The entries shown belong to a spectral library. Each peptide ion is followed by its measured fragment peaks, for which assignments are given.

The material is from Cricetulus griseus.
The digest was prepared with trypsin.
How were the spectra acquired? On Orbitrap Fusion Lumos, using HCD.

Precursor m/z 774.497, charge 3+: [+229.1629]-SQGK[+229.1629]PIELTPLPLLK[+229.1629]
[120.081,4]  [136.076,2]  [173.150,4]  [175.119,3]  [175.157,2]
[178.260,7]  [183.149,22] [internal PI-CO]  [186.153,3]  [188.160,3]  [199.108,2] [internal TP]
[211.144,17] [internal PI]  [230.171,57] [cleaved tag]  [248.181,11]  [289.208,3] [a1]  [308.197,3] [internal PLP]
[313.244,3]  [317.203,5] [b1]  [324.229,4] [internal LPL]  [340.188,4] [internal PIE]  [343.255,2]
[350.253,7] [y4 2+]  [376.277,43] [y1]  [415.287,2] [internal GK[+229.1629]]  [416.277,9]  [421.281,3] [internal PLPL]
[430.274,20] [b4 2+]  [445.261,6] [b2]  [453.272,2] [internal PIEL]  [464.803,2]  [473.329,9]
[478.801,3] [b5 2+]  [489.361,35] [y2]  [502.284,4] [b3]  [519.310,6]  [521.346,23]
[535.344,16] [b6 2+]  [542.373,3]  [544.382,3]  [545.380,3]  [573.852,3]
[574.353,3]  [577.870,3]  [585.867,20]  [599.365,3]  [599.865,74] [b7 2+]
[602.445,14] [y3]  [623.888,3]  [630.378,3]  [642.409,15]  [655.907,2]
[656.407,33] [b8 2+]  [677.428,2]  [684.920,13]  [688.920,2]  [692.933,13]
[697.925,21] [b9-H2O 2+]  [698.495,2]  [699.498,100] [y4]  [702.416,6]  [704.425,6]
[705.424,7]  [706.930,28] [b9 2+]  [724.457,2]  [733.445,3]  [746.451,3] [b10-H2O 2+]
[755.458,4] [b10 2+]  [798.002,3]  [811.999,8] [b11 2+]  [812.582,8] [y5]  [831.547,7] [a4]
[859.542,18] [b4]  [909.635,32] [y6]  [915.562,2]  [1010.682,6] [y7]  [1041.596,3]
[1041.683,3] [a6]  [1043.605,3]  [1044.605,5]  [1069.678,4] [b6]  [1082.679,3]
[1083.182,4]  [1123.765,2] [y8]  [1154.680,2]  [1157.687,3]  [1170.726,3] [a7]
[1198.720,11] [b7]  [1237.715,2]  [1240.724,2]  [1252.810,2] [y9]  [1255.729,3]
[1257.735,2]  [1258.736,3]  [1283.811,2] [a8]  [1311.804,6] [b8]  [1368.834,2]
[1384.857,2] [a9]  [1394.839,3] [b9-H2O]  [1412.851,5] [b9]  [1462.945,4] [y11]  [1622.992,2] [b11]
Conf.: 99%

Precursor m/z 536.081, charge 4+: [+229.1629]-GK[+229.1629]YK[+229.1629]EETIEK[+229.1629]
[155.126,5]  [157.133,2]  [159.133,2]  [173.150,3]  [175.119,2]
[175.157,2]  [178.258,4]  [178.265,2]  [186.153,2]  [188.160,3]
[222.157,2]  [230.171,40] [cleaved tag]  [248.181,12]  [287.192,2] [b1]  [299.062,6]
[308.732,3]  [333.190,2]  [343.255,3]  [376.277,16] [y1]  [379.598,2]
[386.261,3]  [422.612,5]  [431.943,8] [b5 3+]  [457.298,5]  [465.625,8]
[474.623,2]  [474.957,16] [b6 3+]  [493.966,2]  [499.309,9]  [505.320,20] [y2]
[508.641,11] [b7 3+]  [525.075,6]  [525.326,3]  [531.578,8] [p-H2O 4+]  [531.829,5] [p-NH3 4+]
[546.336,5] [b8 3+]  [568.849,2]  [570.353,4]  [589.349,8] [b9 3+]  [595.353,8]
[618.403,11] [y3]  [619.378,5]  [632.378,3]  [632.871,2]  [633.371,3]
[634.874,4]  [637.718,2]  [638.051,17]  [647.723,2]  [648.390,3]
[655.726,4]  [656.059,8]  [657.061,12]  [661.395,4]  [661.730,47]
[662.064,77]  [663.066,100]  [671.398,3]  [683.895,2]  [684.395,3]
[685.397,3]  [711.933,5] [b6 2+]  [719.451,13] [y4]  [724.462,2]  [724.961,3]
[727.942,2]  [728.450,4]  [740.442,3]  [748.459,5]  [749.432,3] [y8 2+]
[762.457,8] [b7 2+]  [804.458,2]  [804.957,3]  [805.004,2]  [805.458,3]
[806.461,5]  [815.465,2]  [818.998,4] [b8 2+]  [830.484,2] [y5-H2O]  [848.494,7] [y5]
[869.518,3]  [877.510,4]  [878.011,5]  [879.514,7]  [883.520,6] [b9 2+]
[892.029,3]  [892.525,5]  [904.518,3]  [906.021,5]  [907.527,3]
[908.026,8]  [913.029,20]  [914.031,22]  [915.029,23]  [917.036,41]
[977.536,5] [y6]  [1666.920,3]  [1669.930,3]  [1672.922,3]  [1678.942,6]
Conf.: 99%

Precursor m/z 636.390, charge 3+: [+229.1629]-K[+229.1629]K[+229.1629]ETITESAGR
[155.126,9]  [156.123,3]  [157.133,5]  [158.092,7] [y1-NH3]  [158.130,3]
[159.133,5]  [173.150,4]  [175.119,19] [y1]  [175.156,3]  [178.259,19]
[178.265,6]  [186.153,3]  [188.160,3]  [215.114,6] [y2-NH3]  [230.170,37] [cleaved tag]
[232.140,3] [y2]  [248.181,11]  [303.178,3] [y3]  [376.277,5]  [390.210,16] [y4]
[433.310,2]  [458.849,4]  [463.641,3]  [465.758,4]  [472.847,3] [b2 2+]
[506.656,5]  [523.372,5]  [529.664,5]  [535.666,7]  [537.369,9] [b3 2+]
[553.676,4]  [559.434,2] [a1]  [572.398,15]  [573.895,4]  [587.429,5] [b1]
[587.893,10] [b4 2+]  [616.713,3]  [618.393,9]  [620.301,7] [y6]  [621.714,8]
[622.049,10]  [630.386,6] [p-H2O 3+]  [630.437,6]  [630.719,14] [p-NH3 3+]  [644.434,7] [b5 2+]
[660.872,3] [y10 2+]  [680.962,2]  [685.952,2] [b6-H2O 2+]  [694.959,6] [b6 2+]  [733.385,6] [y7]
[745.483,5]  [759.479,17] [b7 2+]  [761.453,2]  [788.998,5]  [790.952,2]
[793.991,6] [b8-H2O 2+]  [797.959,2]  [798.965,2]  [799.962,4]  [802.996,10] [b8 2+]
[824.516,3]  [829.508,3] [b9-H2O 2+]  [834.433,10] [y8]  [838.513,5] [b9 2+]  [839.500,9]
[840.001,11]  [845.501,3]  [846.505,3]  [853.009,2]  [853.514,3]
[854.008,6]  [866.015,2]  [866.509,5]  [867.012,13]  [875.018,39]
[875.519,69]  [877.022,100]  [891.018,3]  [919.613,2]  [963.475,5] [y9]
[1042.599,2]  [1114.713,3]  [1115.717,3]  [1116.719,4]  [1117.632,6]
[1118.730,3]  [1320.728,3] [y10]  [1361.832,3]  [1363.833,3]  [1520.871,3]
[1523.874,3]  [1573.878,2]  [1574.892,3]  [1576.886,4]  [1580.899,6]
[1590.901,11]  [1592.907,11]  [1594.906,11]  [1596.926,10]  [1598.917,20]
Conf.: 99%

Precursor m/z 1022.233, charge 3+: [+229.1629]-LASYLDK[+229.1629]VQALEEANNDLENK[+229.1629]
[120.081,3]  [136.076,3] [immonium Y]  [138.055,2]  [173.150,4]  [175.119,2]
[175.156,2]  [176.160,5]  [178.262,23]  [186.153,4]  [188.160,6]
[229.167,4]  [230.170,100] [cleaved tag]  [248.181,9]  [313.244,6]  [315.260,13] [a1]
[330.271,5]  [343.255,22] [b1]  [376.276,22] [y1]  [377.239,2]  [386.297,4] [a2]
[414.291,16] [b2]  [429.339,2] [internal K[+229.1629]V-CO]  [457.334,2] [internal K[+229.1629]V]  [473.292,4] [y2-NH3]  [473.329,4] [a3]
[490.319,20] [y2]  [501.324,12] [b3]  [585.393,3] [internal K[+229.1629]VQ]  [601.351,3] [y3-H2O]  [611.385,2]
[619.362,15] [y3]  [625.382,16] [b7 2+]  [636.392,5] [a4]  [646.377,3] [b4-H2O]  [656.430,2] [internal K[+229.1629]VQA]
[660.919,8]  [664.387,10] [b4]  [674.916,8] [b8 2+]  [683.429,2]  [724.948,5]
[732.446,23] [y4]  [738.446,2]  [738.946,23] [b9 2+]  [760.467,6]  [774.464,18] [b10 2+]
[777.471,7] [b5]  [817.007,3]  [824.450,2]  [829.466,2] [y5-H2O]  [831.006,9] [b11 2+]
[847.472,7] [y5]  [881.532,2]  [892.498,32] [b6]  [895.527,11] [b12 2+]  [907.509,3]
[909.525,5]  [927.462,2]  [944.488,2] [y6-NH3]  [946.053,2]  [946.552,2]
[960.049,7] [b13 2+]  [961.515,7] [y6]  [995.568,3] [b14 2+]  [1016.561,3] [p-NH3 3+]  [1027.598,2]
[1052.589,2] [b15 2+]  [1058.535,3] [y7-NH3]  [1075.558,7] [y7]  [1087.097,4] [y15 2+]  [1091.631,3]
[1094.639,2]  [1095.639,3]  [1134.635,3]  [1146.595,8] [y8]  [1158.613,2] [b17-NH3 2+]
[1162.703,2]  [1167.123,4] [b17 2+]  [1190.701,4]  [1193.710,2]  [1194.707,3]
[1221.760,2] [a7]  [1249.756,5] [b7]  [1257.628,2] [y9-H2O]  [1275.638,6] [y9]  [1318.758,4]
[1322.765,2]  [1348.822,4] [b8]  [1387.659,2] [y10-NH3]  [1389.795,2]  [1404.681,7] [y10]
[1447.790,2]  [1455.785,2]  [1476.886,3] [b9]  [1517.764,4] [y11]  [1547.920,3] [b10]
[1576.842,2]  [1588.802,4] [y12]  [1699.836,3] [y13-NH3]  [1716.860,2] [y13]  [1815.942,2] [y14]
Conf.: 99%